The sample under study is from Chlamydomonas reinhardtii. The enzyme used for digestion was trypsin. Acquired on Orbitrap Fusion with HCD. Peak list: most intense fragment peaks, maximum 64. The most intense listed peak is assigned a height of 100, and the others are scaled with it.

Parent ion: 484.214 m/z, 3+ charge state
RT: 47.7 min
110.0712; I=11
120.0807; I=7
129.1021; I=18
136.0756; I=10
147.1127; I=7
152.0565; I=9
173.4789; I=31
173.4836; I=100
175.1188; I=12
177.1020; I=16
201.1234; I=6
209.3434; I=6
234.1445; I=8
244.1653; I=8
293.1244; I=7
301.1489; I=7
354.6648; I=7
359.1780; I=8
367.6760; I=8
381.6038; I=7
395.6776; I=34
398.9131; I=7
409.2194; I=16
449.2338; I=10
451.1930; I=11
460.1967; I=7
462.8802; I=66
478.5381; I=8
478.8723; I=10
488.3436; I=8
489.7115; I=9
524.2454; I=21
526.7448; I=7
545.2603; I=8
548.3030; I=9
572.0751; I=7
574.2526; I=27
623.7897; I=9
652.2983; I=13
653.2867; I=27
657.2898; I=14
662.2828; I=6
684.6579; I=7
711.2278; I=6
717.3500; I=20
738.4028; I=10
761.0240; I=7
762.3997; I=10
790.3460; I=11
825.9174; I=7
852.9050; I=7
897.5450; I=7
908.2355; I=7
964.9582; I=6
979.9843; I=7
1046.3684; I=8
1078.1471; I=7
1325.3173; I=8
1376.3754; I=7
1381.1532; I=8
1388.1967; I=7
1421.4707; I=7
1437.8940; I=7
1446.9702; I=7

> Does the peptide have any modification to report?
Yes, it has oxidation on M1.

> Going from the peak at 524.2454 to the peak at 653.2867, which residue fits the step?
They sit 129.0413 apart, and that matches glutamate (E) (residue mass 129.0426).

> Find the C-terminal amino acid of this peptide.
Arginine, written R.

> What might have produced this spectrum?
1. M(ox)GVDLEHEDAYR, probability 0.99

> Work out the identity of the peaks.
110.07: Imm-H | 136.08: Imm-Y | 175.12: y1 | 395.68: y6^2 | 409.22: y3 | 451.19: y7-H2O^2 | 460.20: y7^2 | 462.88: parent-CH4SO^3 | 478.54: parent-NH3^3 | 478.87: parent-NH3^3 iso1 | 524.25: y4 | 574.25: y9^2 | 623.79: y10^2 | 652.30: y11^2 | 653.29: y5 | 790.35: y6

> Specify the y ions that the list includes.
y1, y3, y4, y5, y6, y7, y9, y10 and y11.

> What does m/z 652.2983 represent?
The peak at m/z 652.2983 belongs to y11^2, i.e. the last 11 residues (GVDLEHEDAYR), charge 2+.